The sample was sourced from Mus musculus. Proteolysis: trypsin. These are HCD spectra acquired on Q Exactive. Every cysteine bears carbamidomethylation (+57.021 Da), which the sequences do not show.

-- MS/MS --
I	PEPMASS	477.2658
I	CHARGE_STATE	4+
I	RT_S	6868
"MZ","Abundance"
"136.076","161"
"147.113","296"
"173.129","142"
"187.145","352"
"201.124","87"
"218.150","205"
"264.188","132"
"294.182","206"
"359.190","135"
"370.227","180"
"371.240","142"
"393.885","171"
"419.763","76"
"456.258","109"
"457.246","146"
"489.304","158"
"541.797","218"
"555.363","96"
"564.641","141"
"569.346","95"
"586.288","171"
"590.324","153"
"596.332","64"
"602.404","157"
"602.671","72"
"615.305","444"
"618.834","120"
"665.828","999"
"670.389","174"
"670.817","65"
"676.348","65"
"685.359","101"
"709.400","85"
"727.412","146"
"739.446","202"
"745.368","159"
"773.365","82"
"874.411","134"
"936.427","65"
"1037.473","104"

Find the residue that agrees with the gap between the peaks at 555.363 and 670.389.
Gap of 115.026 observed, consistent with residue mass 115.027 for aspartate (D).

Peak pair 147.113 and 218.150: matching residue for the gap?
Here the gap is 71.037, a match for alanine (A) with its residue mass of 71.037.

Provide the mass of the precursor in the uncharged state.
M = (m/z − 1.00728) × 4 = 1905.034 Da.

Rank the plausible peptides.
- TLRLADGPDEVHLSAIAK 0.99

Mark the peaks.
mz,ion
187.145,a2
147.113,y1
541.797,y10^2
218.150,y2
739.446,y7
370.227,y7^2
670.389,b6
393.885,y11^3
489.304,y5
590.324,y11^2
727.412,b7
371.240,b3
564.641,y16^3
618.834,y12^2
456.258,internal RLAD
555.363,b5
201.124,y2-17
709.400,b7-18
419.763,y8^2
676.348,y13^2
Further peaks fit a co-eluting peptide: VTCRDLVEYFK/3 at m/z 477.24, with y2 294.182, y3 457.246, y4 586.288, y5 685.359, b6 745.368